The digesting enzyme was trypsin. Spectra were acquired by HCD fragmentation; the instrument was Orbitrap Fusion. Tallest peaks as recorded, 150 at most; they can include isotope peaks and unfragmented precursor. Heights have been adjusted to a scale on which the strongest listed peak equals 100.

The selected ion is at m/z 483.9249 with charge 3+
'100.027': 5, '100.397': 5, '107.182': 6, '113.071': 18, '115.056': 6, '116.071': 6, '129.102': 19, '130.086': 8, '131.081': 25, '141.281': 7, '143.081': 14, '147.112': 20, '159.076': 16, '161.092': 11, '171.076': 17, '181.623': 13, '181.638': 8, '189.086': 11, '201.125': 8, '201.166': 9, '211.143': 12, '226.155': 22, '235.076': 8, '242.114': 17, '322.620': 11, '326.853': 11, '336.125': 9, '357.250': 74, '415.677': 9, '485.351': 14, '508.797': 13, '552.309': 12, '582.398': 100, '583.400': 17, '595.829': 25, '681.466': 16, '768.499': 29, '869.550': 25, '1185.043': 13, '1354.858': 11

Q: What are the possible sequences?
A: ASTSSM(ox)TSVPKPLK
Probability correct: 0.99
Alternative assignments: -

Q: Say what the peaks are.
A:
- y1-H2O+, 129.102
- y1-NH3+, 130.086
- a2+, 131.081
- y1+, 147.112
- b2+, 159.076
- internal ST-CO, 161.092
- internal ST-H2O, 171.076
- internal ST, 189.086
- internal PL, 211.143
- internal PK, 226.155
- internal SM(ox), 235.076
- b3-H2O+, 242.114
- internal SM(ox)T, 336.125
- y3+, 357.250
- y9++, 508.797
- y10++, 552.309
- y5+, 582.398
- y5+ 13C, 583.400
- y11++, 595.829
- y6+, 681.466
- y7+, 768.499
- y8+, 869.550

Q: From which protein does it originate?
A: 26S proteasome non-ATPase regulatory subunit 2 homolog A (RPN1A, Q9SIV2), residues 78 to 91 (shared; other genes: 2).

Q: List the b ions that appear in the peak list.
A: b2.

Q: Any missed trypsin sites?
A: It has none.